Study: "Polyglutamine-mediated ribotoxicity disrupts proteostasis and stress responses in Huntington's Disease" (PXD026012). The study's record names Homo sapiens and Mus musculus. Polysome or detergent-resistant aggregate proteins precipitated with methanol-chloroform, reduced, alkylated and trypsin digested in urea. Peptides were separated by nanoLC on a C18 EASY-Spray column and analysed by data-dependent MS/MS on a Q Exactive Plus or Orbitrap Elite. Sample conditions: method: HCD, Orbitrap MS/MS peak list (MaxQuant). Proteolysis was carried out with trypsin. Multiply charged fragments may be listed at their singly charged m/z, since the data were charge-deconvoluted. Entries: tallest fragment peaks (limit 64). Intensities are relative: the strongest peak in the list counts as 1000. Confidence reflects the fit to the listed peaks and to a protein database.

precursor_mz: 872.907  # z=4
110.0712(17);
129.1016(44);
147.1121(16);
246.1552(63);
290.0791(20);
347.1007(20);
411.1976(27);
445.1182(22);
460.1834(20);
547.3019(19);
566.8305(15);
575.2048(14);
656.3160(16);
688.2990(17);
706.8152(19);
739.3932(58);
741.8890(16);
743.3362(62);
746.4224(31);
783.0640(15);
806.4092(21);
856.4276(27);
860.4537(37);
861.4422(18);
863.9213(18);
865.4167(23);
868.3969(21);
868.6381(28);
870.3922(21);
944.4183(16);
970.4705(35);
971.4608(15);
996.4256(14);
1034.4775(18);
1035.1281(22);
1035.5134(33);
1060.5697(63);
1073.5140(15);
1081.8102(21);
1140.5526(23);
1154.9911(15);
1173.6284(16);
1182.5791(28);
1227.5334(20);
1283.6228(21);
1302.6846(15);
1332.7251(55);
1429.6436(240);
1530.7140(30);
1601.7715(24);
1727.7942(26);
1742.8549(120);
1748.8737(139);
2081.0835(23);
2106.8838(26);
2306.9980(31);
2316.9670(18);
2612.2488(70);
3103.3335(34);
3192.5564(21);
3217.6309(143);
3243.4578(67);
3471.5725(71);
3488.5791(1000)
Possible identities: {"SGLKANEPTHFTVDC(cam)TEAGEGDVSVGIK(cr)C(cam)DAR": "very low"}
Explained peaks:
ion	m/z
y_2	246.1552
y_9	1073.5140
y_14	1530.7140
y_18++	996.4256
y_19	2106.8838
y_21	2306.9980
y_22++	1227.5334
y_28	3103.3335
y_28+++	1035.1281
b_10	1035.5134
b_11	1182.5791
b_12	1283.6228
b_17++	944.4183
b_22	2316.9670
b_30	3243.4578
b_30+++	1081.8102
y_7-NH3	870.3922
precursor-H2O++++	868.3969
precursor-NH3++++	868.6381
precursor	3488.5791
immonium H	110.0712